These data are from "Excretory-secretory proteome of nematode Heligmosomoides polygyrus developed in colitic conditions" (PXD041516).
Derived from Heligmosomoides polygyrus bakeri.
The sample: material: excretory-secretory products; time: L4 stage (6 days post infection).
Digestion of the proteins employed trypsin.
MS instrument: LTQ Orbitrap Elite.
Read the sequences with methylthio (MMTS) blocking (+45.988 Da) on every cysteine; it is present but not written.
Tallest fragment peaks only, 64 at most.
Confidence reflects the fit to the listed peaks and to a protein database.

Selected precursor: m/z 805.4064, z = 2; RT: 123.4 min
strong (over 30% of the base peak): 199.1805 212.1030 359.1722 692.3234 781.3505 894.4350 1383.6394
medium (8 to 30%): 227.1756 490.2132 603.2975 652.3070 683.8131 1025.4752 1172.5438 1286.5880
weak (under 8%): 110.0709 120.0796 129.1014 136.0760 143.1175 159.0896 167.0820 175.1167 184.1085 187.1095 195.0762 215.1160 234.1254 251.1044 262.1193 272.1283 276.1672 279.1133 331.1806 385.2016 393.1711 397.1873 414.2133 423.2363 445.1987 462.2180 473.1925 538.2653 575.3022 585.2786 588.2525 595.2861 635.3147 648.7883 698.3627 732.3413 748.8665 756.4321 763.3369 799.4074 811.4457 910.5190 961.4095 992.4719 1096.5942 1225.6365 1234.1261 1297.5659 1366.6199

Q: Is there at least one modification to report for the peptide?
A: Yes. The peptide carries the following: deamidation on Q8.

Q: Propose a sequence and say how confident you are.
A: IIPNFMIQ(+0.98)GGDFTR, probability 99%

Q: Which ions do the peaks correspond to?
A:
mz,ion
120.0796,imm F
175.1167,y(1)
184.1085,int PN-CO
199.1805,a(2)
212.1030,int PN
227.1756,b(2)
234.1254,int NF-CO
262.1193,int NF
276.1672,y(2)
359.1722,int PNF
423.2363,y(3)
490.2132,int PNFM
538.2653,y(4)
595.2861,y(5)
603.2975,int PNFMI
652.3070,y(6)
683.8131,y(12)-NH3(2+)
692.3234,y(12)(2+)
732.3413,int PNFMIQ(+0.98)
748.8665,y(13)(2+)
763.3369,y(7)-H2O
781.3505,y(7)
894.4350,y(8)
1025.4752,y(9)
1172.5438,y(10)
1286.5880,y(11)
1366.6199,y(12)-NH3
1383.6394,y(12)

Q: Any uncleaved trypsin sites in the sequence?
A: No, none.